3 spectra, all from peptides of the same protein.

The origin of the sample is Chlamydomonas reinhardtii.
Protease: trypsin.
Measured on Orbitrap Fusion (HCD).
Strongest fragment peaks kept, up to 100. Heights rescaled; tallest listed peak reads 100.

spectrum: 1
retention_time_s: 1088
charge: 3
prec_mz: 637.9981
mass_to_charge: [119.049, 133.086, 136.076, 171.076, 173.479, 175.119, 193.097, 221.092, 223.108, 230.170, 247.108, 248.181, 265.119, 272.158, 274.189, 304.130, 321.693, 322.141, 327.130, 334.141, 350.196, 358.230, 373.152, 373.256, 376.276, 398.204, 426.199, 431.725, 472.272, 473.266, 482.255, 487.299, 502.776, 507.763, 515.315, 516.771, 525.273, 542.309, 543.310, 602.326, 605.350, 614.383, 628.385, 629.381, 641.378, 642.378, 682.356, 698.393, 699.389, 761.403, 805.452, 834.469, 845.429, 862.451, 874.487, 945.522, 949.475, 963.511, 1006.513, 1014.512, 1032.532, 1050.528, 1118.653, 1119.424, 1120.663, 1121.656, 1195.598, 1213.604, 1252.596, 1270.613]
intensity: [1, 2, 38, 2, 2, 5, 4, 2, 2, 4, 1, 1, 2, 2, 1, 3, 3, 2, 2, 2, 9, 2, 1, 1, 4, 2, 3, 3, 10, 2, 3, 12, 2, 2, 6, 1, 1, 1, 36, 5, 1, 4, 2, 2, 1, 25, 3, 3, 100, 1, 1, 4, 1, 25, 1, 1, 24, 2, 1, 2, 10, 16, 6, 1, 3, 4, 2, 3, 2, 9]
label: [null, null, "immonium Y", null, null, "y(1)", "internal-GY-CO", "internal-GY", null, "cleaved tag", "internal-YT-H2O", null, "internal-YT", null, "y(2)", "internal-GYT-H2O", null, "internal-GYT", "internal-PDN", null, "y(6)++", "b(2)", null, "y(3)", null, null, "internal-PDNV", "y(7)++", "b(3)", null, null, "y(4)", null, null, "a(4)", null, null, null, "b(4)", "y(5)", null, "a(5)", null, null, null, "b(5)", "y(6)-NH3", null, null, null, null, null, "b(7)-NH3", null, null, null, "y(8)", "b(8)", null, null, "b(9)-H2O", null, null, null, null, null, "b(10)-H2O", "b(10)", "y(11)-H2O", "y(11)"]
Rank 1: (+229.16)-GANAVGYTSYPDNVVR
Confidence: 99%

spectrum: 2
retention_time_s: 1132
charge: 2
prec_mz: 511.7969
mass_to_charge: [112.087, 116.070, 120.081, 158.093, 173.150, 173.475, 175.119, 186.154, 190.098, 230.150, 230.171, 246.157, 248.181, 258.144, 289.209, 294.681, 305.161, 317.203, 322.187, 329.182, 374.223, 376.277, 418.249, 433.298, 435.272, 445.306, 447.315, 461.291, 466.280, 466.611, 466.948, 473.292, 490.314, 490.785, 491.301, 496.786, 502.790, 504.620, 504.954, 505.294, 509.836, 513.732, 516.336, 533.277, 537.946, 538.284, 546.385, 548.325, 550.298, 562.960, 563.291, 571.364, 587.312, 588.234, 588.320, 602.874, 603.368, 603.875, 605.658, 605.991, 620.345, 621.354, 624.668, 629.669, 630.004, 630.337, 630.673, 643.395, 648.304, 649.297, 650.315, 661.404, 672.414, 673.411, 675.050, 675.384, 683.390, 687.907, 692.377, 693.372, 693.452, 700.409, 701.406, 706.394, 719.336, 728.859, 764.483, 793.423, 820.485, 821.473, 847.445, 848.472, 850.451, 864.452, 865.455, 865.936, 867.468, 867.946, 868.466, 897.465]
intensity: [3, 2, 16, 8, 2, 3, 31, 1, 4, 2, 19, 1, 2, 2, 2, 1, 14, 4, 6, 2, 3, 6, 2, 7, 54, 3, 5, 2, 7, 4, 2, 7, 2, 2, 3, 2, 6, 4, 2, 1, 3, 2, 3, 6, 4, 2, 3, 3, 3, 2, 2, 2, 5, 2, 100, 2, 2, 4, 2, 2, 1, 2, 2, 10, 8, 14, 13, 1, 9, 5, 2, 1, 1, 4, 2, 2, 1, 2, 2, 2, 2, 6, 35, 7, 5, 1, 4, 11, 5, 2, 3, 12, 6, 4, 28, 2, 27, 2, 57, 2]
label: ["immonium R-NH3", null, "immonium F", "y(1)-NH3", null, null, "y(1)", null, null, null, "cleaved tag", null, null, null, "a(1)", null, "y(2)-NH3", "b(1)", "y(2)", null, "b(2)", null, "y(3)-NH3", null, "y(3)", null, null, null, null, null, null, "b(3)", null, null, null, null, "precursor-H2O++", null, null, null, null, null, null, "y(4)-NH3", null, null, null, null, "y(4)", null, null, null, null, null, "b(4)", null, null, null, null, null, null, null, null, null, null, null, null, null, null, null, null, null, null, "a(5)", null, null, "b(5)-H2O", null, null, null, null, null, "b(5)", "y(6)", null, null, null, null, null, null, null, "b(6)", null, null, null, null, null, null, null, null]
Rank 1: (+229.16)-SGVDIFR
Confidence: 99%

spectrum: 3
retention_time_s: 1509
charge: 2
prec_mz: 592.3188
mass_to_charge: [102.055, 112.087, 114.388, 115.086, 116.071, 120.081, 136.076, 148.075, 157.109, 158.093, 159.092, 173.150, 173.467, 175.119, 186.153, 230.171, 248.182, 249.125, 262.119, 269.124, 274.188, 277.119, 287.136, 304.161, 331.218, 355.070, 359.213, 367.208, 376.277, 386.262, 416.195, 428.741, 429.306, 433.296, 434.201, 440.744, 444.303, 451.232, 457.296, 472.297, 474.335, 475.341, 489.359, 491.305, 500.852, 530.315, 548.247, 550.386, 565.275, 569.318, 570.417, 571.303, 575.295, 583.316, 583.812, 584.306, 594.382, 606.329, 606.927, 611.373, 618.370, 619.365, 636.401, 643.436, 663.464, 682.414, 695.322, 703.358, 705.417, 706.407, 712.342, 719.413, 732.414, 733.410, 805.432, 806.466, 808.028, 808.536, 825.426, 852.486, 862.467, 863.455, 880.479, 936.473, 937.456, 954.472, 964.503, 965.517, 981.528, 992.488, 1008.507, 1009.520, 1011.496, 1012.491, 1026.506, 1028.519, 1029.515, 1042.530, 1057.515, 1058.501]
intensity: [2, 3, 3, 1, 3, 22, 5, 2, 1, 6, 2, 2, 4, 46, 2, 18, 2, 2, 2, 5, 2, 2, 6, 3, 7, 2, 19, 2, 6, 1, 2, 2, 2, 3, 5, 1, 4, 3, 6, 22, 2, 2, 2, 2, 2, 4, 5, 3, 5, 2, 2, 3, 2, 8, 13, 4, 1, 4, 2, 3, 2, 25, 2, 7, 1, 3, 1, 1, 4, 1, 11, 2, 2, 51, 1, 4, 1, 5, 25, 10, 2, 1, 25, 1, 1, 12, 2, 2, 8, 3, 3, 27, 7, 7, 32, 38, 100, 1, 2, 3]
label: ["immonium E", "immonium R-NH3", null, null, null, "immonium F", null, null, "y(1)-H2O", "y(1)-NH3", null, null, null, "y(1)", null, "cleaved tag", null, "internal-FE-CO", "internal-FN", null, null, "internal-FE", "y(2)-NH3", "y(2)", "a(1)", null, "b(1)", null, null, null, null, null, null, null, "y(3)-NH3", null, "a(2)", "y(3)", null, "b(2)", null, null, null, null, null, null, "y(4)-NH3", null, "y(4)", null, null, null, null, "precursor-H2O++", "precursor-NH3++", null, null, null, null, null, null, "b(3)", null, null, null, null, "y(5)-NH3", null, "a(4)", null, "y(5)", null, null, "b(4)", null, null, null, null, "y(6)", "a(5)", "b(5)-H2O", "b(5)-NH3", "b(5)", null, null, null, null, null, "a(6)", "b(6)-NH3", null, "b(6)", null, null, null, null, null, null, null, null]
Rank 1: (+229.16)-ELFNFER
Confidence: 99%

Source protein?
Uncharacterized protein (CHLRE_06g258700v5, A0A2K3DMK8).

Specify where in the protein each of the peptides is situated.
ELFNFER (213-219), GANAVGYTSYPDNVVR (377-392), SGVDIFR (401-407).

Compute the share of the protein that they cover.
30 of its 946 residues (3%).